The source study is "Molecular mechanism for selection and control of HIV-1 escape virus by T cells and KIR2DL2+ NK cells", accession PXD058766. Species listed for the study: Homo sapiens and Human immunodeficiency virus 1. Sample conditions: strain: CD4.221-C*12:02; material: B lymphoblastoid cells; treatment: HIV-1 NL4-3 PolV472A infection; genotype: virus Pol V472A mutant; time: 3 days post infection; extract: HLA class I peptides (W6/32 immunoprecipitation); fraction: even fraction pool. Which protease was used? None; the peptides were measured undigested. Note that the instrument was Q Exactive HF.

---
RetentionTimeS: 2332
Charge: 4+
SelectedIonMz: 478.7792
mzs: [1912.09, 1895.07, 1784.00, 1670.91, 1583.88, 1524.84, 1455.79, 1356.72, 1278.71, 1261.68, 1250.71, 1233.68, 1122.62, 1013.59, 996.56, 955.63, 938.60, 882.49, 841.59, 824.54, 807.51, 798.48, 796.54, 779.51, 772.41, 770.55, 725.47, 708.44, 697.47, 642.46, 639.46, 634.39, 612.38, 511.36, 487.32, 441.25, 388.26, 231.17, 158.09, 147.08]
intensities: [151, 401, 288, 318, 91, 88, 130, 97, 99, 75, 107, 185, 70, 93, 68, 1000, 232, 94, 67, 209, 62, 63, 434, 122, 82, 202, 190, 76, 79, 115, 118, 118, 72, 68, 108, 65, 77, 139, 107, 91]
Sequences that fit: {"KLSKVWRDQHFVKIQ": "almost certain"}
Formula: C89H142N26O21 | Calculated mass: 1911.0843 Da | Error: +1.8 ppm | Explained intensity: 33% | Bond coverage: 10 of 14 | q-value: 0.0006 | Source protein: Transferrin receptor protein 1 (TFRC, P02786) | Observed mass: 1911.088 Da | Stretches of unproven order: W6-D8, Q9-H10, K13-I14
Explained peaks:
147.08 y1
388.26 y3
487.32 y4
634.39 y5
1356.72 y10
1455.79 y11
1583.88 y12
1670.91 y13
1784.00 y14
1013.59 b8
1278.71 b10
1524.84 b12
882.49 y7-NH3
996.56 b8-NH3
1261.68 b10-NH3
1250.71 a10
1912.09 parent